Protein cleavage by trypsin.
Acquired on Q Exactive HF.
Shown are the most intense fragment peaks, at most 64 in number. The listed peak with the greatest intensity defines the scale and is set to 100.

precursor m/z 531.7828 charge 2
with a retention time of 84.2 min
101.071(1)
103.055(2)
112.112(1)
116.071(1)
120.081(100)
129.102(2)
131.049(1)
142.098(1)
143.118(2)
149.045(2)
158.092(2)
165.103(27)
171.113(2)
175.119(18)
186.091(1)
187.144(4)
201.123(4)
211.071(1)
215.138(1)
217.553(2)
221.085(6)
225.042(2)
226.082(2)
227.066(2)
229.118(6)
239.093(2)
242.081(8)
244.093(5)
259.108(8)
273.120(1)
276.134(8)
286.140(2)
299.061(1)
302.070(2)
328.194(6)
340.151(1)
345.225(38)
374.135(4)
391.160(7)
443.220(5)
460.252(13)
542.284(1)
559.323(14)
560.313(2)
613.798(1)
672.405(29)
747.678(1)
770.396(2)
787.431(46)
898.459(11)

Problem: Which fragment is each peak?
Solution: imm. Q = 101.071 | imm. F = 120.081 | int(AV-CO) = 143.118 | y1-NH3 = 158.092 | int(AV) = 171.113 | y1 = 175.119 | int(DL-CO) = 201.123 | int(DL) = 229.118 | int(QD) = 244.093 | b2-NH3 = 259.108 | b2 = 276.134 | int(VDA) = 286.140 | y3 = 345.225 | b3-NH3 = 374.135 | b3 = 391.160 | y4 = 460.252 | y5 = 559.323 | y6 = 672.405 | y7 = 787.431 | y8-NH3 = 898.459

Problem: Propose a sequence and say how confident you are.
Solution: FQDLVDAVR - 99%

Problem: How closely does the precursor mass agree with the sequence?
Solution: Theory gives m/z 531.7826; the error is then +0.5 ppm.

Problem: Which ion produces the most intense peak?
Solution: For m/z 120.081, the assignment is imm. F: the immonium ion of phenylalanine.